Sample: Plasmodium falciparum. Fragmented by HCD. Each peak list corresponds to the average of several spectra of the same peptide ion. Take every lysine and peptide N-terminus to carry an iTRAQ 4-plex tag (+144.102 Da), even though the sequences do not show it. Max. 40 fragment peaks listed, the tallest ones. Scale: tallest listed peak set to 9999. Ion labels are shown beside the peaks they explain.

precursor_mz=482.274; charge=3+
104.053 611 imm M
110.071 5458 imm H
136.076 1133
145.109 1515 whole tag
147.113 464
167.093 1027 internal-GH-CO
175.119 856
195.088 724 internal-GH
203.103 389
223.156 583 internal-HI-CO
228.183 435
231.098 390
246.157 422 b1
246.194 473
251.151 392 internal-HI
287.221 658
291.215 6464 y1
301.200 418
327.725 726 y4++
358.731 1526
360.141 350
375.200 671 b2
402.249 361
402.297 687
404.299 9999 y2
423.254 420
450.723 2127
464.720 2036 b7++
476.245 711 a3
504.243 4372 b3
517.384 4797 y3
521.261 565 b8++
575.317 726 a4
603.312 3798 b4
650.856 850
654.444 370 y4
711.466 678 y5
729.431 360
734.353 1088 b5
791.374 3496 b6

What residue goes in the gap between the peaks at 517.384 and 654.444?
The gap equals 137.060 and corresponds to histidine (H), which has a residue mass of 137.059.

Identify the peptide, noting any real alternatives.
- TEEVMGHILK, probability 0.99

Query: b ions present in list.
b1, b2, b3, b4, b5, b6, b7 and b8.

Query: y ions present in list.
y1, y2, y3, y4 and y5.

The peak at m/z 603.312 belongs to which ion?
m/z 603.312, ion b4, the first 4 residues (TEEV), charge 1+.